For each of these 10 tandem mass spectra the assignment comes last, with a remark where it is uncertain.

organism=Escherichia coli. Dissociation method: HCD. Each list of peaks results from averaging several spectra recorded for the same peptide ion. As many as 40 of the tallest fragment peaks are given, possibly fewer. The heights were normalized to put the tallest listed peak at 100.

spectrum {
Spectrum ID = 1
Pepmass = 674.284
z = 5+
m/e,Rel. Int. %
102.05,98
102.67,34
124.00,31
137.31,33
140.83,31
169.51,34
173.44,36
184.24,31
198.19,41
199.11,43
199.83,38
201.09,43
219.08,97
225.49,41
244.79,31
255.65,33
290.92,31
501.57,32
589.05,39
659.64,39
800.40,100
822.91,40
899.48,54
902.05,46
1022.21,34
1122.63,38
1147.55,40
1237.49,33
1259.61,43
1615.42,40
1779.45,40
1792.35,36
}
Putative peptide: M(ox)AEEN(deam)KWTDN(deam)AEPTEDSSDYHVTTSQHAR
Estimated probability: 0.60
Labelled peaks:
E immonium 102.05
b2 219.08
y7 800.40
y8 899.48
b10 1237.49

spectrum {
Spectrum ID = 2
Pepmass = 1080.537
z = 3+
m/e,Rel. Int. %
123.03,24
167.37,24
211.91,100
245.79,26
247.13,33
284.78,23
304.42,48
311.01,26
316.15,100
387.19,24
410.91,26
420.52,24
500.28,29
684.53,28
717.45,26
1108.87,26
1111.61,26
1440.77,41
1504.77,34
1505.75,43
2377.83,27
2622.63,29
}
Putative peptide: LSDIAPTM(ox)LSLM(ox)GMEIPQEM(ox)TGKPLFIVE
Estimated probability: 0.20
Runners-up: LSDIAPTMLSLM(ox)GM(ox)EIPQEM(ox)TGKPLFIVE 0.20; LSDIAPTM(ox)LSLMGM(ox)EIPQEM(ox)TGKPLFIVE 0.20
Labelled peaks, taking the likeliest candidate:
y2 247.13
b3 316.15
int. SDIA 387.19
b5 500.28
y13-CH4SO 1440.77
y13 1504.77

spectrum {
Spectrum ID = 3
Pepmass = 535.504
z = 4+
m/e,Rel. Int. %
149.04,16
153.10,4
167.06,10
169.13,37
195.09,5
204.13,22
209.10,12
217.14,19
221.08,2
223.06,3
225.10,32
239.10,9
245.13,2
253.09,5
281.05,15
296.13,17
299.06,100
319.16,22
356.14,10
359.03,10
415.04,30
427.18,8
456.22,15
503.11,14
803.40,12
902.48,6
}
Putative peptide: LMSHAPMGM(ox)AGHVTFVHN(deam)GK
Estimated probability: 0.35
Runners-up: LMSHAPM(ox)GMAGHVTFVHN(deam)GK 0.35; LM(ox)SHAPMGMAGHVTFVHN(deam)GK 0.15
Protein's organism: Escherichia coli
Labelled peaks, taking the likeliest candidate:
y2 204.13
a2 217.14
b2 245.13
int. SHA 296.13
y3 319.16
int. MSH 356.14
int. MSHA 427.18
y4 456.22
y7 803.40
y8 902.48

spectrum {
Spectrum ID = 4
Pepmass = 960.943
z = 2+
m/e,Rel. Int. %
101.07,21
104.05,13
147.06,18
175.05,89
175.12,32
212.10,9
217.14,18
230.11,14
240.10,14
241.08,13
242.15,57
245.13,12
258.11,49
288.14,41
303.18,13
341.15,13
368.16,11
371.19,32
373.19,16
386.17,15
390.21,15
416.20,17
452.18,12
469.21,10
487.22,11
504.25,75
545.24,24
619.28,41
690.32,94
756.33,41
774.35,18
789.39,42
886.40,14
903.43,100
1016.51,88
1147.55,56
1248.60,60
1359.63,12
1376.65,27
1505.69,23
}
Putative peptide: (ac)-MIQ(deam)EQTMLNVADNSGAR
Estimated probability: 0.99
Theoretical neutral mass: 1919.8717 Da | Protein's organism: Escherichia coli
Labelled peaks:
Q immonium 101.07
M immonium 104.05
y1 175.12
int. QT-H2O 212.10
int. ML-CO 217.14
int. QT 230.11
int. EQ-H2O 240.10
int. ML 245.13
int. EQ 258.11
y3 303.18
y4 390.21
y5-NH3 487.22
y5 504.25
y6 619.28
y7 690.32
y8 789.39
y9-NH3 886.40
y9 903.43
y10 1016.51
y11 1147.55
y12 1248.60
y13-NH3 1359.63
y13 1376.65
y14 1505.69

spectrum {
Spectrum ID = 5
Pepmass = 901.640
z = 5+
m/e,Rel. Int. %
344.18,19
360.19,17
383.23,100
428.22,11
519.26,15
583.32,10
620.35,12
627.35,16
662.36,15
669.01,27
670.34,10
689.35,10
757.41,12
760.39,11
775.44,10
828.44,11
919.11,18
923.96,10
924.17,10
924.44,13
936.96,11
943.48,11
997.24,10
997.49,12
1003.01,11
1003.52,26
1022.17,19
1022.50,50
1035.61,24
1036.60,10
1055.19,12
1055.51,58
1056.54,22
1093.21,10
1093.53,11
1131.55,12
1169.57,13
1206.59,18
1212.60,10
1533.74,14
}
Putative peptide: LQMQQLQQN(deam)N(deam)IVYFDLDKYDIRSDFAQMLDAHANFLR
Estimated probability: 0.90
Theoretical neutral mass: 4503.1628 Da | Protein's organism: Escherichia coli
Labelled peaks:
y5 620.35
y17 3+ 669.01
y6 757.41
y7 828.44
y8 943.48
y17 2+ 1003.01
y25 3+ 1022.17
y25 3+ M+1 1022.50
y26 3+ 1055.19
y9 1056.54
y29 3+ 1169.57
y13 1533.74

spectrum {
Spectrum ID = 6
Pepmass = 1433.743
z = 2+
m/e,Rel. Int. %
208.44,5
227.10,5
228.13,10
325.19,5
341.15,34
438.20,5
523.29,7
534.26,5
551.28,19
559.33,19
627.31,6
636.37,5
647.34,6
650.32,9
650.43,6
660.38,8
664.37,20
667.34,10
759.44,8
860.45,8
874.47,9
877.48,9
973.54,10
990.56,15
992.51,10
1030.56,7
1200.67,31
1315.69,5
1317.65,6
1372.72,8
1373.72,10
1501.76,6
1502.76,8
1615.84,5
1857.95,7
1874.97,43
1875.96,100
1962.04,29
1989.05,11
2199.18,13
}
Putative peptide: LN(deam)VPEN(deam)PIIPYIEGDGIGVDVTPAMLK
Estimated probability: 0.90
Theoretical neutral mass: 2865.4722 Da | Protein's organism: Escherichia coli
Labelled peaks:
int. PE 227.10
int. GIG 228.13
y5 559.33
y6 660.38
y7 759.44
y8 874.47
y9 973.54
y10 1030.56
y12 1200.67
y13 1315.69
y14 1372.72
y14 M+1 1373.72
y15 1501.76
y15 M+1 1502.76
y18 1874.97

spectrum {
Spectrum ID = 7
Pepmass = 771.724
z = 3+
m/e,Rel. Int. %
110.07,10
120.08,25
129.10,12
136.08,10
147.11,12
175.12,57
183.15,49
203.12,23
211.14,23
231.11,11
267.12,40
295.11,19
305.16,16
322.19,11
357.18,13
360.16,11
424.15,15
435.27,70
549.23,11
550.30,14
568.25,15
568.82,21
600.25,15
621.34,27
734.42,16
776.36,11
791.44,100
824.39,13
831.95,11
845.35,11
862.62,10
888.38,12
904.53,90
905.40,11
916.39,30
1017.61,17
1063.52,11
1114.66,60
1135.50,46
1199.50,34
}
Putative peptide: M(ox)FENITAAPADPILGLADLFR plus a sodium ion in place of a proton (+21.982 Da), site not determined
Estimated probability: 0.99
Protein's organism: Escherichia coli
Labelled peaks:
F immonium 120.08
y1 175.12
int. PI-CO 183.15
int. PI 211.14
b2-CH4SO 231.11
a2 267.12
b2 295.11
y2-NH3 305.16
y2 322.19
int. GLAD 357.18
y3 435.27
y4 550.30
y5 621.34
y6 734.42
y7 791.44
b7 845.35
a8 888.38
y8 904.53
b8 916.39
y9 1017.61
y10 1114.66
b11-CH4SO 1135.50
b11 1199.50

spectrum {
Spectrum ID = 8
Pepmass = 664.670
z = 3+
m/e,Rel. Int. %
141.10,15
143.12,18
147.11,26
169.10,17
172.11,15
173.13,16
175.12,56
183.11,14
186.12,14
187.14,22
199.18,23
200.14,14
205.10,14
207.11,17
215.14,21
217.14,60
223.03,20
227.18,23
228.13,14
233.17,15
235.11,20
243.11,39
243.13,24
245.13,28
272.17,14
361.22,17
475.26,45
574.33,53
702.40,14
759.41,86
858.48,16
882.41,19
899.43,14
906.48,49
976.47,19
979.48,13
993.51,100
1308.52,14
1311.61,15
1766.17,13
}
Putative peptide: MLN(deam)QGLQNVSFGQVNSVR
Estimated probability: 0.50
Runners-up: MLNQGLQN(deam)VSFGQVNSVR 0.45
Protein's organism: Escherichia coli
Labelled peaks, taking the likeliest candidate:
y1 175.12
int. QV-CO 200.14
int. FG 205.10
int. SF-CO 207.11
a2 217.14
int. QV 228.13
int. SF 235.11
int. QN 243.11
b2 245.13
y3 361.22
y4 475.26
y5 574.33
y7 759.41
b8-H2O 882.41
y8 906.48
y9 993.51

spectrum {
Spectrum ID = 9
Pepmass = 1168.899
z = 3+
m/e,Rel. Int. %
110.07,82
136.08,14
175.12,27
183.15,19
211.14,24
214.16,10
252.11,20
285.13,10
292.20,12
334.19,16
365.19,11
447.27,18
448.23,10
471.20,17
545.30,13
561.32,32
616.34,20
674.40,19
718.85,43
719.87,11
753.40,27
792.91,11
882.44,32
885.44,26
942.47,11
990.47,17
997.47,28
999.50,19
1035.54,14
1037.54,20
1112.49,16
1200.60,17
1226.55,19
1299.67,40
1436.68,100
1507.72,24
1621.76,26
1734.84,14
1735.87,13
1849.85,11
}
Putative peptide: LPVHNIYAEYVHFADLN(deam)APLNDDEHAQLER
Estimated probability: 0.99
Theoretical neutral mass: 3503.6746 Da | Protein's organism: Escherichia coli
Labelled peaks:
H immonium 110.07
Y immonium 136.08
y1 175.12
a2 183.15
b2 211.14
int. HN 252.11
int. HF 285.13
b3-H2O 292.20
int. PVH 334.19
int. HNI 365.19
b4 447.27
int. PVHN 448.23
int. HFAD 471.20
y4 545.30
b5 561.32
y5 616.34
b6 674.40
y6 753.40
y7 882.44
b15 2+ 885.44
y8 997.47
b17 2+ 999.50
b9 1037.54
y9 1112.49
b10 1200.60
y10 1226.55
b11 1299.67
y13 1507.72

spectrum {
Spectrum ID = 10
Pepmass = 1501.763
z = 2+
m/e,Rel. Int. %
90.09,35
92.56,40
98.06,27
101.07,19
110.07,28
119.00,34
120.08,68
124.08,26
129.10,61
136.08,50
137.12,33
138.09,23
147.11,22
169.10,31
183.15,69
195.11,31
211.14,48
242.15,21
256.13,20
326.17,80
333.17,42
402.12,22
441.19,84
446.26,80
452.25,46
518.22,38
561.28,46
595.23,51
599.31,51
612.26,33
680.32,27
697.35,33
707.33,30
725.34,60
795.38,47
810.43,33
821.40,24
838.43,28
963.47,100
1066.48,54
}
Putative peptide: LPLDDNGILFIENVGNLVCPASFDLGEK
Estimated probability: 0.90
Theoretical neutral mass: 3001.5107 Da | Protein's organism: Escherichia coli
Labelled peaks:
F immonium 120.08
y1-H2O 129.10
y1 147.11
int. PA 169.10
a2 183.15
b2 211.14
int. PAS 256.13
int. PLD 326.17
y3 333.17
int. DDNG 402.12
int. PLDD 441.19
y4 446.26
int. PASFD 518.22
y5 561.28
int. PLDDNG 612.26
a7 697.35
b7-H2O 707.33
b7 725.34
y7 795.38
a8 810.43
b8-NH3 821.40
b8 838.43
y9 963.47
y10 1066.48